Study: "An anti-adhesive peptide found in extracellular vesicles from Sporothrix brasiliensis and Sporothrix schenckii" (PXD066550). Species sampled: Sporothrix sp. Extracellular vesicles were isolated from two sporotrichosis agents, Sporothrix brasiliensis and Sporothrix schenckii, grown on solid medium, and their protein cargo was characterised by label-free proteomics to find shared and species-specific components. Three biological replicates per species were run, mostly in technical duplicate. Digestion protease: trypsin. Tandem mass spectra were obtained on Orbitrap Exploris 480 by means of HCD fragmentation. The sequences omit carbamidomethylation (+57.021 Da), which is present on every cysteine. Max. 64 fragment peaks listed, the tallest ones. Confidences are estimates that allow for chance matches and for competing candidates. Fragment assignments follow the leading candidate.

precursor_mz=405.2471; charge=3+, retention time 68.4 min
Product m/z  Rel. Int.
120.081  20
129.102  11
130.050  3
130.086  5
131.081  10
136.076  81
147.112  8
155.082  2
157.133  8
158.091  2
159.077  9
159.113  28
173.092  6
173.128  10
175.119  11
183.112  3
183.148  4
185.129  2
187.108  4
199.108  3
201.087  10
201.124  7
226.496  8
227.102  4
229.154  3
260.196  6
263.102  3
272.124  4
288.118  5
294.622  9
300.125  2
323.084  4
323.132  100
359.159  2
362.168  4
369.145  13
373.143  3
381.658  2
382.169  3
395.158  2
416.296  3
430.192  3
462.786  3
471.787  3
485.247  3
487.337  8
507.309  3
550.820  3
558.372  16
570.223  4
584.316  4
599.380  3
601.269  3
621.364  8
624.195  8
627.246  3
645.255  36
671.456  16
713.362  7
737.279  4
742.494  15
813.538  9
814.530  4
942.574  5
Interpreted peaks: 175.119 = y1 | 416.296 = y3 | 487.337 = y4 | 558.372 = y5 | 671.456 = y6 | 742.494 = y7 | 813.538 = y8 | 942.574 = y9 | 471.787 = y9 2+ | 507.309 = y10 2+ | 550.820 = y11 2+ | 201.124 = b2 | 158.091 = y1-NH3 | 462.786 = y9-H2O 2+ | 183.112 = b2-H2O | 173.128 = a2
Call: ISAEAALAALKR, 0.99
Elemental formula: C53H96N16O16 | Mass error: +0.4 ppm | Explained intensity: 19% | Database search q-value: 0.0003 | From protein: Glycylpeptide N-tetradecanoyltransferase (NMT1, A0ABP0CF28) | Measured neutral mass: 1212.719 Da | Order taken from the database: L10-K11